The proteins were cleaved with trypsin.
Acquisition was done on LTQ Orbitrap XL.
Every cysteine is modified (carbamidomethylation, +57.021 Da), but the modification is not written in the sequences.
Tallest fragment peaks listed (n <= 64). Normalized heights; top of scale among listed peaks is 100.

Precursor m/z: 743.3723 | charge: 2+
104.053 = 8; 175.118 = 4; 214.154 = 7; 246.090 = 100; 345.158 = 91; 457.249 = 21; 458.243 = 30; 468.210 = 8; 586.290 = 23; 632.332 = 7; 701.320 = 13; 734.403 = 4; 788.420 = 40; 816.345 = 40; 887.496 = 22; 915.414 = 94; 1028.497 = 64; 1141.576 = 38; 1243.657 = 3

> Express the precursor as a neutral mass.
It comes to 1484.730 Da, via (m/z − 1.00728) × 2.

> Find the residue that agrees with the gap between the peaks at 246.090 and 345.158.
gap=99.068; residue=valine (V); residue mass=99.068

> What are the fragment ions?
{"104.053": "imm. M", "175.118": "y1", "246.090": "b2", "345.158": "b3", "457.249": "y4", "458.243": "b4", "586.290": "y5", "701.320": "y6", "816.345": "y7", "915.414": "y8", "1028.497": "y9", "1141.576": "y10"}

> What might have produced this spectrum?
MNVLIVDDEPQGR, very high, 99%

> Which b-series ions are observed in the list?
b2, b3 and b4.